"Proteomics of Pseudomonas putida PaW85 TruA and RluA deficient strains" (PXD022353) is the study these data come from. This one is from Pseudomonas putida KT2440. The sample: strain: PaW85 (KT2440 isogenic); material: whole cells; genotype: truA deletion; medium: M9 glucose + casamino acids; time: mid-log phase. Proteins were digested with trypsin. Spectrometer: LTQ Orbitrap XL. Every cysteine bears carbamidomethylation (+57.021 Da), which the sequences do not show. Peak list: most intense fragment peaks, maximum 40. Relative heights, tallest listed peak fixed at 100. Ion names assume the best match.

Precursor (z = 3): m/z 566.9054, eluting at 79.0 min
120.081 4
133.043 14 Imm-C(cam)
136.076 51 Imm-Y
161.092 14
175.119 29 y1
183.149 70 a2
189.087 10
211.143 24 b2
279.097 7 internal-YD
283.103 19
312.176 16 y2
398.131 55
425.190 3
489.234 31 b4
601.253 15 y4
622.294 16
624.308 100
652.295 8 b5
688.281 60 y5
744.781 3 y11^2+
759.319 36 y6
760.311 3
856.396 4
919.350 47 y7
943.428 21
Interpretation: PLYDYQCASCEHR
Confidence in the match: firm
PTMs: only the fixed ones
Molecular formula: C71H103N21O24S2
Theoretical neutral mass: 1697.6926 Da
Precursor error: +1.0 ppm
Bonds covered: 9 of 12
From protein: Putative regulatory protein FmdB zinc ribbon domain-containing protein (PP_1212, Q88NJ5)
Position in protein: 2-14
Precursor neutral mass: 1697.694 Da
Order taken from the database: P1-L2, Y3-D4, C10-E11